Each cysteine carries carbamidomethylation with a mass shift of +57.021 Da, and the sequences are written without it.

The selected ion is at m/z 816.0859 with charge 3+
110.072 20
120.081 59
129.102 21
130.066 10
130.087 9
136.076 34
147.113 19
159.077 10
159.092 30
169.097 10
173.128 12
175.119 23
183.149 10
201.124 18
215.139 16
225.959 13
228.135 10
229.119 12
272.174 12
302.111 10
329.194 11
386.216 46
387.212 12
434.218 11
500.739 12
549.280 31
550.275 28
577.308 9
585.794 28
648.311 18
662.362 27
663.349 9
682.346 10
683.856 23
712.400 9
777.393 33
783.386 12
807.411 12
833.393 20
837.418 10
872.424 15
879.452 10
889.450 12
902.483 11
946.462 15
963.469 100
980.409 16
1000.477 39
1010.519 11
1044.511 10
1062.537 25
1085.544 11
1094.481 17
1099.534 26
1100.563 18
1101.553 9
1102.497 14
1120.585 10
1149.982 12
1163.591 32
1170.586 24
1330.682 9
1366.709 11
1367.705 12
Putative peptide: YPDLPQSAQVALTVWDIYGPGR (99%)
Mods: none; Backbone bonds with an ion: 13 of 21; Measured neutral mass: 2445.236 Da; Residues the ladder does not order: Y1-A8, P20-G21
Assigned peaks: imm(Y) = 136.076, internal-SA = 159.077, imm(W) = 159.092, internal-TV-CO = 173.128, y1 = 175.119, internal-TV = 201.124, internal-LT = 215.139, internal-QV = 228.135, internal-DL = 229.119, y3 = 329.194, y4 = 386.216, y5 = 549.280, y6 = 662.362, y7 = 777.393, b8 = 872.424, y8 = 963.469, b9 = 1000.477, y9 = 1062.537, b10 = 1099.534, y10 = 1163.591, b11 = 1170.586, y12-NH3 = 1330.682, b13-H2O = 1366.709, b13-NH3 = 1367.705

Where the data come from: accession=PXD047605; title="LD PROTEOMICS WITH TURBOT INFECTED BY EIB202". The material is from Scophthalmus maximus. Liver homogenised in sucrose buffer, lipid droplets purified by ultracentrifugation and washing, proteins extracted; 4D label-free LC-MS/MS on Q Exactive HF. The sample: material: liver lipid droplets; time: 48 hours post-injection; treatment: PBS injection (control). Digested with trypsin. Measured on Q Exactive HF (HCD).